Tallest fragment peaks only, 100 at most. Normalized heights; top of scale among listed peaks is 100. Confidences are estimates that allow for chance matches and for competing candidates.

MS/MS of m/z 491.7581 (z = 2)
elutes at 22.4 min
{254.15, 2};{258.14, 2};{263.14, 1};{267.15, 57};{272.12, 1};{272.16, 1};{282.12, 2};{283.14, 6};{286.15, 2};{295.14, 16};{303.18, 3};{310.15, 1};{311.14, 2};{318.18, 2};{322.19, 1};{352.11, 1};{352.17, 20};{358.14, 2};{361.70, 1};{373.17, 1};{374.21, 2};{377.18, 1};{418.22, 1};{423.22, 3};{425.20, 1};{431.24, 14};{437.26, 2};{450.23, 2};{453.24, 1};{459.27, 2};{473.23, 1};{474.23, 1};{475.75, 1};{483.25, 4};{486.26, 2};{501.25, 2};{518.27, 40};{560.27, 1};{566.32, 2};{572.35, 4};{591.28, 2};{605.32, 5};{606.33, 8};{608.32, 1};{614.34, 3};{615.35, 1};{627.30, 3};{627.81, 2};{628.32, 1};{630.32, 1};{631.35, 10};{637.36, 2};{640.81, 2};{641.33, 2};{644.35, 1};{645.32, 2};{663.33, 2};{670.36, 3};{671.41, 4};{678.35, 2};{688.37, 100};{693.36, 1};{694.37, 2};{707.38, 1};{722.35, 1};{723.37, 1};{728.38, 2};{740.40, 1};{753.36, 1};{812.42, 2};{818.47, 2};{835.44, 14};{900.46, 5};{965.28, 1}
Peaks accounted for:
303.18  y3
374.21  y4
431.24  y5
518.27  y6
631.35  y7
688.37  y8
835.44  y9
418.22  y9^2
295.14  b2
352.17  b3
286.15  y3-NH3
670.36  y8-H2O
267.15  a2
258.14  int. GLS
318.18  int. FGL
Rank 1: FFGLSGAGAR
Estimated confidence: 99%
Share of listed intensity explained: 71%; Cleavages seen: 7 of 9; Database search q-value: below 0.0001; Order not fixed by the main ion series: G8-R10

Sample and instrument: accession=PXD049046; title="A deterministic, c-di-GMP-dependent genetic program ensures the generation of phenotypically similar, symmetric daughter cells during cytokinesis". The sample was prepared from Myxococcus xanthus. Conditions of this sample: material: cells; treatment: biotin 100 µM and cephalexin 35 µg/ml; time: 4 h; medium: 1% CTT liquid medium; extract: streptavidin enrichment of biotinylated proteins, on-bead tryptic digest. The protease used was trypsin. The peptide ions were fragmented by HCD; the mass spectrometer was Orbitrap Exploris 480.